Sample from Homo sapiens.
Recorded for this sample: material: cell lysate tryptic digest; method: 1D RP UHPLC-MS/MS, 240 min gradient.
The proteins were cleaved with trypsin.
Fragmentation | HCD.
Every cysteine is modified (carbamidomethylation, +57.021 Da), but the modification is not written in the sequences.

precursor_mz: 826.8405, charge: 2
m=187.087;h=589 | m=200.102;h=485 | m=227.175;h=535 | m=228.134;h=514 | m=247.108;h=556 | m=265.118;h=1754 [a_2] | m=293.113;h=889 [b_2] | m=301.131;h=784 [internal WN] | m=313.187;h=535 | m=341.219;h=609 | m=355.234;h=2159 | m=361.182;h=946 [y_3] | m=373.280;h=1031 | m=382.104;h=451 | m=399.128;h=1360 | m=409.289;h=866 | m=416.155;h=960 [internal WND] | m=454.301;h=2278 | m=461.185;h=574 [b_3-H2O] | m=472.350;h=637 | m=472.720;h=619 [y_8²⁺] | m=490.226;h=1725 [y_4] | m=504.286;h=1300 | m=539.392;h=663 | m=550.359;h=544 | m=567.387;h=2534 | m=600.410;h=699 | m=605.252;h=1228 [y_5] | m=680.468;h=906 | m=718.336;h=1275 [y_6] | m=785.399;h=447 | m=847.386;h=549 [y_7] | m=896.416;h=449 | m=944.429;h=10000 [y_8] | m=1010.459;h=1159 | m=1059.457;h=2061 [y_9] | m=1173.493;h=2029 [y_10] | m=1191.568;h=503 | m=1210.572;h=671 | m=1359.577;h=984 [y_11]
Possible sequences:
1. EYWNDPELDEGER isolated at M+1 | good
Calculated monoisotopic mass: 1650.6798 Da | Share of listed intensity explained: 54% | From protein: Protein KRI1 homolog (KRI1, Q8N9T8) | Location: 226-238 | Neutral mass: 1651.666 Da (M+1 peak) | Order not fixed by the main ion series: E1-Y2, G11-R13